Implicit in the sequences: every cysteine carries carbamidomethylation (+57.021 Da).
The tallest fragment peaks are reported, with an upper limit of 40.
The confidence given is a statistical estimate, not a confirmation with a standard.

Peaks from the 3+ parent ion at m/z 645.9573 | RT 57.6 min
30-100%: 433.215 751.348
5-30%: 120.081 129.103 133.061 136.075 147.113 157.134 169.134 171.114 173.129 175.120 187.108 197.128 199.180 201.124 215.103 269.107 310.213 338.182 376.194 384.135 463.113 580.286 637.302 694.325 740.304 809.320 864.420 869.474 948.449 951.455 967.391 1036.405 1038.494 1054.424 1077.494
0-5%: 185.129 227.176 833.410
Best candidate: YGGGSGGGFSASSLGGGFGGGSR
Match probability: 99%
Modified residues: none | Calculated mass: 1934.8507 Da | Precursor error: -0.3 ppm | Protein match: Keratin, type I cytoskeletal 9 (KRT9, P35527) | Location: 73-95 | Species: Homo sapiens | Measured neutral mass: 1934.850 Da | Termini: one end was not made by the enzyme | Order not shown by the fragments: Y1-F9, S10-A11, G20-S22
Fragment assignments:
175.120 → y1
376.194 → y4
433.215 → y5
580.286 → y6
637.302 → y7
694.325 → y8
751.348 → y9
864.420 → y10
951.455 → y11
1038.494 → y12
740.304 → b9
809.320 → b10-H2O
967.391 → b12-H2O
1054.424 → b13-H2O
171.114 → internal LG
173.129 → internal SL-CO
201.124 → internal SL
120.081 → imm(F)
136.075 → imm(Y)

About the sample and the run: Species of origin: Homo sapiens. Experimental condition: material: laser-microdissected kidney biopsy tissue (FFPE); clinical group: idiopathic nephrotic syndrome. The digestion used trypsin. Instrument: Orbitrap Exploris 480 (fragmentation by HCD).